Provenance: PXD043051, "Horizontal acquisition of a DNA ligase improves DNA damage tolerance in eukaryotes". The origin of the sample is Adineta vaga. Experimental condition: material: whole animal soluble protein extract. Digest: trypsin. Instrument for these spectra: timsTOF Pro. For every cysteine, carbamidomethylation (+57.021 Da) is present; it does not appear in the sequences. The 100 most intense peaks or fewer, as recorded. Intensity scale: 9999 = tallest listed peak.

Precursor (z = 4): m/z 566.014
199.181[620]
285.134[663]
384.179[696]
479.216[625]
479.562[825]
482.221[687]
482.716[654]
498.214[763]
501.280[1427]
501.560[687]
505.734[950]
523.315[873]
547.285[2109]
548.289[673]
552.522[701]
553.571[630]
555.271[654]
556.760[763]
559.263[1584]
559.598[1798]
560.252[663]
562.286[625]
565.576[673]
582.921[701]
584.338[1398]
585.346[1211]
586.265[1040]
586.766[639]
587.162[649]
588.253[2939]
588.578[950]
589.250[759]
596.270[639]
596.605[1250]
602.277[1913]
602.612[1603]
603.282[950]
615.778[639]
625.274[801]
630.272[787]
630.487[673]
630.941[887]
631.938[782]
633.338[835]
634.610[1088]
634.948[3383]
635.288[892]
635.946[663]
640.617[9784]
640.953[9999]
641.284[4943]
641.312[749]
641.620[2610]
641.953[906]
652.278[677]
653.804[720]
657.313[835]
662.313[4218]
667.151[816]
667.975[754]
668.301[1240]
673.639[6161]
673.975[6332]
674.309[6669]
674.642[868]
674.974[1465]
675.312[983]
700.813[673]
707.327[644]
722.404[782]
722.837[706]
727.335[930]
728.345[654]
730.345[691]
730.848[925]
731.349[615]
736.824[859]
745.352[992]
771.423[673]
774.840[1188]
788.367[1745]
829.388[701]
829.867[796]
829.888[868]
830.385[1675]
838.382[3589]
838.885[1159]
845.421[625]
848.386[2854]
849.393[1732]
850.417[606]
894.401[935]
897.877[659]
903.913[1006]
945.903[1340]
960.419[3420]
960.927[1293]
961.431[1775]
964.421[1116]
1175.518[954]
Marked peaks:
547.285	y4
662.313	y5 +D
848.386	y6 +W
482.221	y7++ +D
1175.518	y9 +PD
588.253	y9++
730.345	y11++ +RK
838.382	y13++ +TD
559.263	y13+++
602.277	y14+++ +E
960.419	y15++ +D
640.617	y15+++
673.639	y16+++ +V
586.265	b5
707.327	b12++
830.385	y6-H2O
829.388	y13-H2O++
829.867	y13-NH3++
894.401	y14-NH3++
641.312	b11-NH3++
501.280	int. TDRK
548.289	y4 isotope
559.598	y13+++ isotope
602.612	y14+++ isotope
640.953	y15+++ isotope
641.284	y15+++ 2nd isotope
641.620	y15+++ 3rd isotope
673.975	y16+++ isotope
674.309	y16+++ 2nd isotope
674.642	y16+++ 3rd isotope
730.848	y11++ isotope
731.349	y11++ 2nd isotope
829.888	y13-H2O++ isotope
838.885	y13++ isotope
849.393	y6 isotope
960.927	y15++ isotope
961.431	y15++ 2nd isotope
Possible peptides: {"EIVDETDRKPDDWDDREK": 0.99}
Calculated mass: 2260.0244 Da | Matched intensity: 63% | Observed mass: 2260.027 Da